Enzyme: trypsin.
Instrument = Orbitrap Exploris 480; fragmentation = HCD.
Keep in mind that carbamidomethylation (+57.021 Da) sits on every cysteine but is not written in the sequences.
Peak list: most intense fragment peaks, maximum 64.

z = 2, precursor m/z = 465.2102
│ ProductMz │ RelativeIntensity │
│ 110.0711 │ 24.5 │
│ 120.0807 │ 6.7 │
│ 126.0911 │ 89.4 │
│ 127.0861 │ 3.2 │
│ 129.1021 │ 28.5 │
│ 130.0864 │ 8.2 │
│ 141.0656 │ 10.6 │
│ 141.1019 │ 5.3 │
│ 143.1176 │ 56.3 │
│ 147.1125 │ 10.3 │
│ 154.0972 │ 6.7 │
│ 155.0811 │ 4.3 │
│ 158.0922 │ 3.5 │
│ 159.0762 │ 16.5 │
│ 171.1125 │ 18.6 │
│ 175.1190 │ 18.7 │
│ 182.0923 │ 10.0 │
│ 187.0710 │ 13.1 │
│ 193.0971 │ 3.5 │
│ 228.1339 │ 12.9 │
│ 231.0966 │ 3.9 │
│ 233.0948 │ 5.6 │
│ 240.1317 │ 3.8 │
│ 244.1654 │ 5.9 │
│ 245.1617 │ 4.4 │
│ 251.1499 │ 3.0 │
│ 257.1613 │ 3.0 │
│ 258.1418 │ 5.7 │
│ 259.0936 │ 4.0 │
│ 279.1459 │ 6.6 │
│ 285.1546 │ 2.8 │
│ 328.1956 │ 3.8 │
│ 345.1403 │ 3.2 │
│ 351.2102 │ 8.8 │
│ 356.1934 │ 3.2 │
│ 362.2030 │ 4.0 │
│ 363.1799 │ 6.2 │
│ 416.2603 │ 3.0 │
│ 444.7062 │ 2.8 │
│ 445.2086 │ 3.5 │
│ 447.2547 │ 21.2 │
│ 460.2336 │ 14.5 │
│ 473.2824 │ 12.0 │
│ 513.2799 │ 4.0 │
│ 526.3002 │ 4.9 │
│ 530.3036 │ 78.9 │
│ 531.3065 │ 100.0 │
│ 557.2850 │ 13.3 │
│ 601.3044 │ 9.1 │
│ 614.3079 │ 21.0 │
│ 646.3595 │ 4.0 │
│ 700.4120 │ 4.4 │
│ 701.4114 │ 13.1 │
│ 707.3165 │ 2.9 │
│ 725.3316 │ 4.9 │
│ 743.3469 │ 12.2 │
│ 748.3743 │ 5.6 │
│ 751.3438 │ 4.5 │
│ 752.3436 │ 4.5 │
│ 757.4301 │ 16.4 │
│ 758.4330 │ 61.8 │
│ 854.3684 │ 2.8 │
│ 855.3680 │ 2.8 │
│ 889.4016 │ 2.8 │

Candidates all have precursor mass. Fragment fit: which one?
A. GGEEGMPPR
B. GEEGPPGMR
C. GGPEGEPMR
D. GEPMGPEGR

GEEGPPGMR, candidate B. How many b and y ions match? 3 for A, 8 for B, 1 for C and 3 for D.

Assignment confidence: very strong, 99%
Annotation: 614.3079 y6, 175.1190 y1, 159.0762 a2, 460.2336 y4, 557.2850 y5, 187.0710 b2, 743.3469 y7, 279.1459 y5 2+, 363.1799 y3, 725.3316 y7-H2O, 158.0922 y1-NH3, 855.3680 y8-NH3